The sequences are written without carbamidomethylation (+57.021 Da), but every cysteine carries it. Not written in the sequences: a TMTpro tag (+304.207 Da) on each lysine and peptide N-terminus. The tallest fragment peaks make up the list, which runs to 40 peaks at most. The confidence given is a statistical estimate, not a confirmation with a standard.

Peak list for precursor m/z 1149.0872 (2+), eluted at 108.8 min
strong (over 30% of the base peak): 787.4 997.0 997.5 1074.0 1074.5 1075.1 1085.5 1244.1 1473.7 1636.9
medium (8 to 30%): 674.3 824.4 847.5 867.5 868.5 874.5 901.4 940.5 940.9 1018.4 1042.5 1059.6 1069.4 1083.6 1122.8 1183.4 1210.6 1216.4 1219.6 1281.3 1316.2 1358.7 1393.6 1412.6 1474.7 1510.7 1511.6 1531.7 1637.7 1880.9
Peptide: GAQIISGQEEGVYGWITAN, 90%
Matched intensity: 24%
Backbone bonds with an ion: 6 of 18
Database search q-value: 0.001
Labelled peaks: 1473.7 (b12); 787.4 (b5); 1636.9 (b13); 824.4 (y7); 1474.7 (b12 isotope); 1059.6 (b8); 674.3 (b4); 1042.5 (b8-NH3); 1510.7 (y14); 874.5 (b6)

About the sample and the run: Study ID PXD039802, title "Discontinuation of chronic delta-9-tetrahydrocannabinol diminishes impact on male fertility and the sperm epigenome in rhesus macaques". Sampled organism(s): Macaca mulatta. Adult male rhesus macaques consumed daily THC edibles with stepwise dose increases, then stopped THC; each animal served as its own control. Seminal fluid was sampled before THC, at moderate and heavy THC doses, and after discontinuation, and compared by TMT quantitative proteomics. Digestion protease: trypsin. Data acquired on Orbitrap Fusion. Fragments were measured at unit resolution, so match them within 0.5 m/z.